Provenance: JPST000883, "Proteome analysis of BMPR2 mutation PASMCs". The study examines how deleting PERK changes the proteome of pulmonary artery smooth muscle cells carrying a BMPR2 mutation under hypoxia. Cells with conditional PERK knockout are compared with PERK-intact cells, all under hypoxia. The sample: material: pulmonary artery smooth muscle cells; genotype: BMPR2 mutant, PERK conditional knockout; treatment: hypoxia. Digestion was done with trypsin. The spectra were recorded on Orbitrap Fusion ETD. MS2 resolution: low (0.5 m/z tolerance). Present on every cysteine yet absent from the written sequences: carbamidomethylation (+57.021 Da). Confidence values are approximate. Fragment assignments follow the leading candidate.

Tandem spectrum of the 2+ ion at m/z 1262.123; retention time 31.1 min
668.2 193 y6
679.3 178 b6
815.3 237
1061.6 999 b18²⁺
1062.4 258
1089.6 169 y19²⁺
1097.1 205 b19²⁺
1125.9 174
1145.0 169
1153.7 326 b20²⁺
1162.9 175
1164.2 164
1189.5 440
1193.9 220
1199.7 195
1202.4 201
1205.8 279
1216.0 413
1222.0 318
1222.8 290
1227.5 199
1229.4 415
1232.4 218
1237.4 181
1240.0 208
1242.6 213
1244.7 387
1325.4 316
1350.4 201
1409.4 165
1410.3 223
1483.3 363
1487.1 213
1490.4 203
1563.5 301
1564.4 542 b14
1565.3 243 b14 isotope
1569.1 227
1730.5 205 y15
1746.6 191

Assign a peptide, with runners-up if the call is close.
HHAAYVNNLNATEEKYHEALAK
Est. probability: 0.99

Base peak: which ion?
m/z 1061.6: b18²⁺, the first 18 residues (HHAAYVNNLNATEEKYHE), charge 2+.

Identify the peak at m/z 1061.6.
Identity of m/z 1061.6: b18²⁺ - the first 18 residues (HHAAYVNNLNATEEKYHE), charge 2+.

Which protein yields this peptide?
Superoxide dismutase [Mn], mitochondrial (Sod2, P09671), residues 54 to 75.

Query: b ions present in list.
b6, b14, b18, b19 and b20.